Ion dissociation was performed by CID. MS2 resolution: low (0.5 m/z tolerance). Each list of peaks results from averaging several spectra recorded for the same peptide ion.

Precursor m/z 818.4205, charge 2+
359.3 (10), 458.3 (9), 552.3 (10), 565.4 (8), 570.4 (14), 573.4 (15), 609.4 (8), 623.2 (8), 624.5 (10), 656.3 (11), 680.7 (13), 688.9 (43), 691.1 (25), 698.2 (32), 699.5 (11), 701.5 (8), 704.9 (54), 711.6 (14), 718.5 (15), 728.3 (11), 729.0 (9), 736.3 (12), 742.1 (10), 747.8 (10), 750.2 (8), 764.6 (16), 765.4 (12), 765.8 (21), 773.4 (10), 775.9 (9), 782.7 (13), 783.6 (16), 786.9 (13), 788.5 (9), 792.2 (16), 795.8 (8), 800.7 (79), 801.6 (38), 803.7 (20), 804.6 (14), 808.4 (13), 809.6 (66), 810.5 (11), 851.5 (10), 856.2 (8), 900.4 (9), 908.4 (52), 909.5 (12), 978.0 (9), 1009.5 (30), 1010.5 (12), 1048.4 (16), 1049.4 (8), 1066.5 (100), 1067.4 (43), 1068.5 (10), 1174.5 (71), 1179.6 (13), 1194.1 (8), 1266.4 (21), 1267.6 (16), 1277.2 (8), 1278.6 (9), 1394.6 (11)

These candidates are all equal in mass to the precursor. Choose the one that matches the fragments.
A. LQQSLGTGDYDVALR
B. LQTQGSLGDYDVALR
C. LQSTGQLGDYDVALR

Option A. b and y ions matched in the spectrum: 16 for A, 11 for B and 11 for C.

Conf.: 0.99
Peak annotations: 359.3 -> y3, 458.3 -> y4, 552.3 -> b5-H2O, 570.4 -> b5, 573.4 -> y5, 609.4 -> b6-H2O, 688.9 -> y13-H2O 2+, 698.2 -> y13 2+, 728.3 -> b7, 736.3 -> y6, 809.6 -> prec-H2O 2+, 851.5 -> y7, 900.4 -> b9, 908.4 -> y8, 909.5 -> y8 iso1, 1009.5 -> y9, 1010.5 -> y9 iso1, 1066.5 -> y10, 1067.4 -> y10 iso1, 1179.6 -> y11, 1266.4 -> y12, 1267.6 -> y12 iso1, 1394.6 -> y13